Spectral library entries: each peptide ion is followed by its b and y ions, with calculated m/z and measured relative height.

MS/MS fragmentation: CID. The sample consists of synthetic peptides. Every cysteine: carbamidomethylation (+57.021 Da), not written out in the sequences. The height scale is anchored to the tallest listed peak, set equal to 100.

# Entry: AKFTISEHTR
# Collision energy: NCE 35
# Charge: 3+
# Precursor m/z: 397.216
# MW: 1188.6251
Ion m/z|Rel. Int.|ion
174.108|1|b3^2+
175.119|3|y1
200.139|14|b2
207.116|5|y3^2+
271.638|1|y4^2+
276.167|6|y2
281.173|1|b5^2+
315.154|10|y5^2+
324.689|1|b6^2+
347.208|4|b3
371.696|16|y6^2+
389.211|1|b7^2+
413.226|12|y3
422.220|13|y7^2+
448.255|4|b4
457.740|4|b8^2+
495.754|100|y8^2+
508.264|1|b9^2+
542.268|6|y4
559.801|3|y9^2+
561.340|3|b5
629.300|19|y5
648.372|1|b6
742.384|9|y6
777.414|1|b7
843.432|1|y7
914.473|1|b8
990.500|1|y8
END

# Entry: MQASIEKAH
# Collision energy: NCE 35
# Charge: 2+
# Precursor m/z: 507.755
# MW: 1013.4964
Ion m/z|Rel. Int.|ion
156.077|7|y1
227.114|4|y2
242.629|1|y4^2+
260.106|35|b2
299.171|1|y5^2+
331.143|17|b3
355.209|9|y3
378.206|4|y7^2+
394.702|1|b7^2+
418.175|4|b4
430.221|1|b8^2+
442.235|14|y8^2+
484.251|20|y4
531.260|2|b5
597.336|13|y5
660.302|3|b6
684.367|33|y6
755.405|100|y7
788.397|3|b7
859.434|22|b8
883.463|3|y8
END

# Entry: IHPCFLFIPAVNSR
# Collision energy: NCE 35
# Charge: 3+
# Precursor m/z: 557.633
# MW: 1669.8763
Ion m/z|Rel. Int.|ion
175.119|3|y1
238.135|1|y4^2+
251.150|1|b2
262.151|5|y2
322.180|59|y6^2+
328.155|1|b5^2+
348.203|1|b3
376.194|4|y3
378.722|6|y7^2+
384.697|2|b6^2+
452.256|6|y8^2+
458.231|20|b7^2+
475.262|12|y4
508.234|3|b4
508.798|4|y9^2+
514.773|100|b8^2+
546.299|18|y5
563.299|3|b9^2+
582.332|1|y10^2+
643.352|91|y6
648.352|4|b11^2+
662.348|1|y11^2+
705.374|20|b12^2+
710.874|2|y12^2+
756.436|4|y7
768.386|2|b6
779.403|2|y13^2+
903.505|8|y8
915.455|20|b7
1016.589|1|y9
1028.539|26|b8
1125.591|1|b9
1295.697|1|b11
END

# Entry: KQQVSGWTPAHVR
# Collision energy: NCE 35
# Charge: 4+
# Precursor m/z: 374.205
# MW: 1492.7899
Ion m/z|Rel. Int.|ion
129.084|8|b2^2+
161.433|1|y4^3+
175.119|16|y1
193.113|1|b3^2+
206.127|2|y3^2+
227.466|2|y6^3+
242.648|15|b4^2+
257.161|2|b2
274.187|3|y2
286.164|48|b5^2+
289.493|9|y7^3+
290.172|9|y5^2+
308.500|15|y8^3+
314.674|4|b6^2+
337.510|41|y9^3+
340.696|22|y6^2+
385.219|21|b3
407.544|8|b11^3+
407.714|8|b7^2+
411.246|4|y3
413.219|4|y11^3+
433.735|26|y7^2+
440.567|7|b12^3+
455.906|9|y12^3+
458.238|3|b8^2+
462.246|100|y8^2+
482.283|6|y4
484.288|20|b4
505.762|69|y9^2+
506.764|52|b9^2+
542.283|1|b10^2+
555.296|3|y10^2+
571.320|5|b5
579.336|4|y5
619.325|2|y11^2+
628.341|2|b6
660.346|1|b12^2+
680.384|1|y6
683.355|1|y12^2+
814.421|1|b7
866.463|1|y7
END